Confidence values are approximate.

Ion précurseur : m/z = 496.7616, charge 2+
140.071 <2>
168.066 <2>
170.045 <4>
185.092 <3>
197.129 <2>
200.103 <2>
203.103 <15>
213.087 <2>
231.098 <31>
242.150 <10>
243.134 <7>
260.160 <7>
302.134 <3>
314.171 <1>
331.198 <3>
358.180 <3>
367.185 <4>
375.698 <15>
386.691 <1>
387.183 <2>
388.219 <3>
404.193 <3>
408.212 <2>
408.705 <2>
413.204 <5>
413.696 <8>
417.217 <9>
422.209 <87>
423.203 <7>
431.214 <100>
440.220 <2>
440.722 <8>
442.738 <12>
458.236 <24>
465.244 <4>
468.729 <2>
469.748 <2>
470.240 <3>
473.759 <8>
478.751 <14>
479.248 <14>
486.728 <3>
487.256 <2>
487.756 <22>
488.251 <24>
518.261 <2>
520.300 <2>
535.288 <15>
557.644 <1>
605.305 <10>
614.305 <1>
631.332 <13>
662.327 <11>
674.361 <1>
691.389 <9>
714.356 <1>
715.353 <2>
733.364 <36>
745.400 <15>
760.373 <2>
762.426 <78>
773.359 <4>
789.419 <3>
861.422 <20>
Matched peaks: 260.160 y2 +QL; 331.198 y3 +A; 388.219 y4 +G; 535.288 y5 +F; 691.389 y6 +R; 762.426 y7 +A; 231.098 b2 +TE; 302.134 b3 +A; 458.236 b4 +R; 605.305 b5 +F; 662.327 b6 +G; 733.364 b7 +A; 367.185 b7++; 861.422 b8 +Q; 431.214 b8++; 242.150 y2-H2O; 243.134 y2-NH3; 314.171 y3-NH3; 518.261 y5-NH3; 674.361 y6-NH3; 745.400 y7-NH3; 213.087 b2-H2O; 715.353 b7-H2O; 358.180 b7-H2O++; 422.209 b8-H2O++; 203.103 a2; 487.756 precursor-H2O++; 488.251 precursor-NH3++; 200.103 int(AQ); 404.193 int(FGAQ)
Matches: {"TEARFGAQL": "99%"}
Mods: none; Monoisotopic mass: 991.5087 Da; Cleavages seen: 7 of 8; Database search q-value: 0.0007; Protein match: Keratin, type I cytoskeletal 19 (KRT19, P08727); Taxon: Homo sapiens

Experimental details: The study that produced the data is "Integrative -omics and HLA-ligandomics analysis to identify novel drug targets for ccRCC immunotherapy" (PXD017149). Sample: Homo sapiens. Sample conditions: material: kidney tumor tissue; clinical group: clear cell renal cell carcinoma. No protease was added before measurement. The instrument was LTQ Orbitrap, and the fragmentation method was CID.